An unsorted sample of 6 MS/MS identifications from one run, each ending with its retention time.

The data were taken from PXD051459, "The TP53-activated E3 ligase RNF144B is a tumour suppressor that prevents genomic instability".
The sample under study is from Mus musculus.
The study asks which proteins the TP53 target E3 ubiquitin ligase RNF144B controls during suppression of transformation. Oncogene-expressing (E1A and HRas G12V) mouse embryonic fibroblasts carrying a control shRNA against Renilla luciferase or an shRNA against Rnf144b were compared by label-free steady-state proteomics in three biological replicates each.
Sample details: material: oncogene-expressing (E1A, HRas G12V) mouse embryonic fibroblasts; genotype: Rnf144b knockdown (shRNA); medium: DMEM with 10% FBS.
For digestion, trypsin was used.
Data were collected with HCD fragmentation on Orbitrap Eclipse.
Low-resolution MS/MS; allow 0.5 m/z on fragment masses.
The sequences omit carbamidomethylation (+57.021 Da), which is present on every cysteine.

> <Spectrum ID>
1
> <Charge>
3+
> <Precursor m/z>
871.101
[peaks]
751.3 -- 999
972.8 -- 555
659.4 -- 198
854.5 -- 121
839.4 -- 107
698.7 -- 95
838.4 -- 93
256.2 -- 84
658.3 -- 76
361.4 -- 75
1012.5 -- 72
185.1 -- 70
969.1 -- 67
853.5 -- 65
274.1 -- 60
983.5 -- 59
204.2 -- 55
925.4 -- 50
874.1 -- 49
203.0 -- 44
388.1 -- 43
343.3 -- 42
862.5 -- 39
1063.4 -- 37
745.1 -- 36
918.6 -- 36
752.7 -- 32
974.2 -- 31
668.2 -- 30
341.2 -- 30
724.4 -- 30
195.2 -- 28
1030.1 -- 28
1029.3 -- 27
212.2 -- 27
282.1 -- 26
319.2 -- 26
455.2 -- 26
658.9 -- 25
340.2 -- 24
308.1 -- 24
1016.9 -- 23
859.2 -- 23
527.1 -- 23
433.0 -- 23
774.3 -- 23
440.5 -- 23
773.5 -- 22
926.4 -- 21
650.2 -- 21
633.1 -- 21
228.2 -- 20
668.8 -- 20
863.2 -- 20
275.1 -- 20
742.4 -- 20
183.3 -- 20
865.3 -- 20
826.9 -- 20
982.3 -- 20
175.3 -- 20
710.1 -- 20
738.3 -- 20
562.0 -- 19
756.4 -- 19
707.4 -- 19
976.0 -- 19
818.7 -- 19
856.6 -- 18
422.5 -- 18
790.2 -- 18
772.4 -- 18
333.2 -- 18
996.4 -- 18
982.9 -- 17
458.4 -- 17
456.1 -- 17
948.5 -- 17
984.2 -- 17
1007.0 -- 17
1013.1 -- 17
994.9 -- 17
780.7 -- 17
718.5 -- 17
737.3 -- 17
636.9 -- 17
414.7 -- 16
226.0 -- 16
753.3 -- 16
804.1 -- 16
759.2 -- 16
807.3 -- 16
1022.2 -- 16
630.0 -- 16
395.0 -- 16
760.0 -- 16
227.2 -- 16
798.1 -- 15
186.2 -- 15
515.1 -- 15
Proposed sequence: TTASPPIPVRPVPQSSASNSQCSSR
Confidence: very strong, 99%
Fragment assignments:
* 185.1 = b2-H2O+
* 203.0 = b2+
* 256.2 = b3-H2O+
* 274.1 = b3+
* 319.2 = y5++
* 698.7 = y13++
* 724.4 = y6+
* 751.3 = y21+++
* 838.4 = y7+
* 925.4 = y8+
* 926.4 = y8+ M+1
* 972.8 = y18++
Retention time: 39.0 min

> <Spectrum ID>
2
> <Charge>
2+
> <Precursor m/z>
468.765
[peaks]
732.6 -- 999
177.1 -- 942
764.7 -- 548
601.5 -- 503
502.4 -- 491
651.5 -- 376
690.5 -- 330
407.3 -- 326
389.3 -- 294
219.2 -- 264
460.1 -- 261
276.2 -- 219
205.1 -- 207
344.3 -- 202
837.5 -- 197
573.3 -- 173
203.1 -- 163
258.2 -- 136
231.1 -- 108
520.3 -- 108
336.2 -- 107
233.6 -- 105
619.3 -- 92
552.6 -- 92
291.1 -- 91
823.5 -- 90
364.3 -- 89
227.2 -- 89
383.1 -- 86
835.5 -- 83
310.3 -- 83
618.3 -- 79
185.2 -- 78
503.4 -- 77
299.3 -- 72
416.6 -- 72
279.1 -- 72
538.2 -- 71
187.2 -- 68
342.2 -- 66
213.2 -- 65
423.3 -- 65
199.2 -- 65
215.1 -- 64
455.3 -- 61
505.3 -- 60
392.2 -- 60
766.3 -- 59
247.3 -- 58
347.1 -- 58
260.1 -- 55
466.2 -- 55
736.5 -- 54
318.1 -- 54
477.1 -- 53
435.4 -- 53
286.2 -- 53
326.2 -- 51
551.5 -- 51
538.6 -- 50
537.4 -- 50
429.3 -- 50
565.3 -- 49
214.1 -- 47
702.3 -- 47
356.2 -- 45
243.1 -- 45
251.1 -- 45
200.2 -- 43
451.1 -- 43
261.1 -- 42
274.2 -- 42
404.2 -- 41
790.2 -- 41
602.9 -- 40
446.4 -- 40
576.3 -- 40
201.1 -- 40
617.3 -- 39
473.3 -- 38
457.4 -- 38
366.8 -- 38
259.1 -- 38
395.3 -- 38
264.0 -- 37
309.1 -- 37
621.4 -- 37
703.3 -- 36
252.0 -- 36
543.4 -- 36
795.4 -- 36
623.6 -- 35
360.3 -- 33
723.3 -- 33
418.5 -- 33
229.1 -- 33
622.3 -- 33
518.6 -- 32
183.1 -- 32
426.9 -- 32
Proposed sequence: GFMVLIEK
Confidence: very strong, 99%
Fragment assignments:
* 177.1 = a2+
* 187.2 = b2-H2O+
* 205.1 = b2+
* 258.2 = y2-H2O+
* 276.2 = y2+
* 318.1 = b3-H2O+
* 336.2 = b3+
* 389.3 = y3+
* 460.1 = prec-H2O++
* 502.4 = y4+
* 503.4 = y4+ M+1
* 520.3 = a5+
* 601.5 = y5+
* 732.6 = y6+
Retention time: 67.3 min

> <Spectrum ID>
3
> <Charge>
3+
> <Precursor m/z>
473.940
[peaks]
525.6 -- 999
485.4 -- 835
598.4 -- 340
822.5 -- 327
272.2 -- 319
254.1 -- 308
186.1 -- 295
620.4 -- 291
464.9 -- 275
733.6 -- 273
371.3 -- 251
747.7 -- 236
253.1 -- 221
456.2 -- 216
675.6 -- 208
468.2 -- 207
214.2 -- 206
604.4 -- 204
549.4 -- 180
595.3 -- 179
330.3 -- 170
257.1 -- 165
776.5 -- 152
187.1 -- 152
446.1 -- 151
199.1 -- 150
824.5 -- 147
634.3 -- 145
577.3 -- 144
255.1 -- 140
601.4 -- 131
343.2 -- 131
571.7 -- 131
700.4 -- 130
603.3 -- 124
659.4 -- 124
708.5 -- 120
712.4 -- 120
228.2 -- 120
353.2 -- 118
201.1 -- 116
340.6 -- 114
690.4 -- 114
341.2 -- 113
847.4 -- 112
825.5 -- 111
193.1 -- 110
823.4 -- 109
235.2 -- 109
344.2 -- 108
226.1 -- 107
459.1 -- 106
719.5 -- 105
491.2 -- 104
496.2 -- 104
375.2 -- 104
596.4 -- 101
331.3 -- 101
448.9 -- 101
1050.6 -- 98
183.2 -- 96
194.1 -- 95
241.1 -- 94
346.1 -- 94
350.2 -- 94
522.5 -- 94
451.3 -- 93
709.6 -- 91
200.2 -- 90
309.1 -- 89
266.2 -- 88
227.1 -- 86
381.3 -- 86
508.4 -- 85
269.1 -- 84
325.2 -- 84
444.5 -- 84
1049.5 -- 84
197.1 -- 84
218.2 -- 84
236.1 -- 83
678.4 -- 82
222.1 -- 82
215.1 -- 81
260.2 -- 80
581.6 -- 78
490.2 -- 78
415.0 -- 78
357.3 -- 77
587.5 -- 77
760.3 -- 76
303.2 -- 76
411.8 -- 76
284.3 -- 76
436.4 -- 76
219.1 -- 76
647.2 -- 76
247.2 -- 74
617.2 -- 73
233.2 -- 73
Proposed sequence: LVHTGSLNINVPR
Confidence: very strong, 99%
Fragment assignments:
* 272.2 = y2+
* 350.2 = b3+
* 371.3 = y3+
* 411.8 = b8++
* 436.4 = y12+++
* 451.3 = b4+
* 485.4 = y4+ or y9++
* 490.2 = b5-H2O+
* 508.4 = b5+
* 525.6 = b10++
* 595.3 = b6+
* 598.4 = y5+
* 604.4 = y11++
* 708.5 = b7+
* 822.5 = b8+
* 823.4 = b8+ M+1
Retention time: 43.4 min

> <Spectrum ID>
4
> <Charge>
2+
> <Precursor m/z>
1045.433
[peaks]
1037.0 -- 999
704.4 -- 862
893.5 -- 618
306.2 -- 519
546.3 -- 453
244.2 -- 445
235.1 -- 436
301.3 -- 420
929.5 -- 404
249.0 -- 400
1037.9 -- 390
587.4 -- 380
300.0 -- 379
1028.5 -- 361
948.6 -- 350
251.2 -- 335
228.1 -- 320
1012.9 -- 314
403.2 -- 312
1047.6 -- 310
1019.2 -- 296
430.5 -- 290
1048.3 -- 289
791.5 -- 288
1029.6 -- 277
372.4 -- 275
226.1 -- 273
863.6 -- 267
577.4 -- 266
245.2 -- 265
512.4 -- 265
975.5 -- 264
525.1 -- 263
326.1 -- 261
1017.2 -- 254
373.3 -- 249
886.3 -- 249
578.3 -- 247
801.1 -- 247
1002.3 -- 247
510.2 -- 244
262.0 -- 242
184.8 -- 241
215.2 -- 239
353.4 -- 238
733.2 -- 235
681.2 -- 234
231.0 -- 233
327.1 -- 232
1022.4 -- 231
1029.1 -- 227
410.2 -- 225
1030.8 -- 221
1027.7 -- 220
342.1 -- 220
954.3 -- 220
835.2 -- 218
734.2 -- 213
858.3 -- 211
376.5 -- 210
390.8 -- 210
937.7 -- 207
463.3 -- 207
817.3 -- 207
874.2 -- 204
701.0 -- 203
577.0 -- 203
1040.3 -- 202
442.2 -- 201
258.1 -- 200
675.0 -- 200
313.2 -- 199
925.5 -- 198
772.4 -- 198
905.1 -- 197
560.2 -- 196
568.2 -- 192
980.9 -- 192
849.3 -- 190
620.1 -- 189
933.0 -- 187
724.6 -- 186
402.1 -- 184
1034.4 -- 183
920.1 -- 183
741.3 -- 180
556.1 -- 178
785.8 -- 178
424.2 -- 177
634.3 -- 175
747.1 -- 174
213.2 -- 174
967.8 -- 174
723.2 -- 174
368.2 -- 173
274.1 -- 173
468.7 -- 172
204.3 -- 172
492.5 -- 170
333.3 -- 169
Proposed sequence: KDEMDDDAMFTTLGEEDK
Confidence: very strong, 99%
Fragment assignments:
* 226.1 = b2-H2O+
* 244.2 = b2+
* 262.0 = y2+
* 791.5 = y7+
* 849.3 = b7+
* 1034.4 = b9-NH3+
Retention time: 65.9 min

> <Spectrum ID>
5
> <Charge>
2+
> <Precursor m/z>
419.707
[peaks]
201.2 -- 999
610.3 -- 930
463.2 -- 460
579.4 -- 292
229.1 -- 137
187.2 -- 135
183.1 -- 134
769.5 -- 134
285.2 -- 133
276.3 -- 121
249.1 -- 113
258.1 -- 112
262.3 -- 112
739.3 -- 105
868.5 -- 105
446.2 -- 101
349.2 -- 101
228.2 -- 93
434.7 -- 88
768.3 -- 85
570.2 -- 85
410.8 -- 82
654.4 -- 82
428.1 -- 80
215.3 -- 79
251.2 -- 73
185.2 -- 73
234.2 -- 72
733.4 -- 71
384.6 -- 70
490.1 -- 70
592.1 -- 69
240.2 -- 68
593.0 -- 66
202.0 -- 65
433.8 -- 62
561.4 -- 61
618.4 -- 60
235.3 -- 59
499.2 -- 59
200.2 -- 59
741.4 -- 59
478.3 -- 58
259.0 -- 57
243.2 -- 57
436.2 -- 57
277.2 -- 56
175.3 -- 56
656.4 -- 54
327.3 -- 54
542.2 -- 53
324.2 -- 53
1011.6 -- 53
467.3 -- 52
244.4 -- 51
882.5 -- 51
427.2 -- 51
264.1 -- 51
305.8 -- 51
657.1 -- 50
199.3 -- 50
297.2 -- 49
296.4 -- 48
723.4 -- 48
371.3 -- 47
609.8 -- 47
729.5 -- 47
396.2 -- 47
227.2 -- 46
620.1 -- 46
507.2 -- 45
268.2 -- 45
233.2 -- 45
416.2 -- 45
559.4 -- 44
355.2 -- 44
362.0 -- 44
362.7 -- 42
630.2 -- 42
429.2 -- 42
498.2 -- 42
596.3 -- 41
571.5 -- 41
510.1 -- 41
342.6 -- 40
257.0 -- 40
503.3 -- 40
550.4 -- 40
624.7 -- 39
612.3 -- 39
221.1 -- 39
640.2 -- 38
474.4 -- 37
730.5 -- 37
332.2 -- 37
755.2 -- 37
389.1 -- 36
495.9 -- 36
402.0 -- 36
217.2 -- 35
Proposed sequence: DLFNSSR
Confidence: very strong, 98%
Fragment assignments:
* 201.2 = a2+
* 229.1 = b2+
* 262.3 = y2+
* 332.2 = y3-NH3+
* 349.2 = y3+
* 410.8 = prec-H2O++
* 446.2 = y4-NH3+
* 463.2 = y4+
* 610.3 = y5+
* 723.4 = y6+
Retention time: 36.8 min

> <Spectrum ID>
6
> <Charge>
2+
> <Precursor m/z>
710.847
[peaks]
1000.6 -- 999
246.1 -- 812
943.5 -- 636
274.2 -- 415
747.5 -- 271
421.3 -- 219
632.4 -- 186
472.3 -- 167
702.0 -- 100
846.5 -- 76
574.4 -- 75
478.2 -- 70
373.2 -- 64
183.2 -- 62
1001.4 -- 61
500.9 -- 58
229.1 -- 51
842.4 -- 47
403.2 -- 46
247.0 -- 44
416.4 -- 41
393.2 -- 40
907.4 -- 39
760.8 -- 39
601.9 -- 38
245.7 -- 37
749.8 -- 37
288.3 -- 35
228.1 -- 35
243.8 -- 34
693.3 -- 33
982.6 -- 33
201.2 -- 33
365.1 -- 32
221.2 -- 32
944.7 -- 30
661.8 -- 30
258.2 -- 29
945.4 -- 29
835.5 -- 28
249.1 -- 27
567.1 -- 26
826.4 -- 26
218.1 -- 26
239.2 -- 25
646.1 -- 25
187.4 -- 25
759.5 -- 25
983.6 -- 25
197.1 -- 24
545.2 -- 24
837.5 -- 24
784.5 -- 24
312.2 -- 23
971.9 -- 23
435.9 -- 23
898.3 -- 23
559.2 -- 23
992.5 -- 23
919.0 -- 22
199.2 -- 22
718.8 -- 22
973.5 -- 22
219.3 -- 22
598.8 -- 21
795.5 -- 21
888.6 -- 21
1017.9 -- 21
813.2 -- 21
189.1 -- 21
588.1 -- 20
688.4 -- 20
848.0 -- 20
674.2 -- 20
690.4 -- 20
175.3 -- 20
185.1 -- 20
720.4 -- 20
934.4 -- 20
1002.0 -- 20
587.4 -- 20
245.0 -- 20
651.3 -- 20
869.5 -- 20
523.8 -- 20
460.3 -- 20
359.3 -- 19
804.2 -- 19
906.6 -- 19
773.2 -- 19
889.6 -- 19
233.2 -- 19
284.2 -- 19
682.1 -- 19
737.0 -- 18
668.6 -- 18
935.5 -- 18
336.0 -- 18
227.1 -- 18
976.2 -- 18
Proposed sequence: CLFGPVDSEQLR
Confidence: very strong, 99%
Fragment assignments:
* 175.3 = y1+
* 246.1 = a2+
* 274.2 = b2+
* 288.3 = y2+
* 393.2 = a3+
* 403.2 = b3-H2O+
* 416.4 = y3+
* 421.3 = b3+
* 472.3 = y8++
* 632.4 = y5+
* 702.0 = prec-H2O++
* 747.5 = y6+
* 846.5 = y7+
* 943.5 = y8+
* 944.7 = y8+ M+1
* 982.6 = y9-H2O+
* 1000.6 = y9+
* 1001.4 = y9+ M+1
Retention time: 66.0 min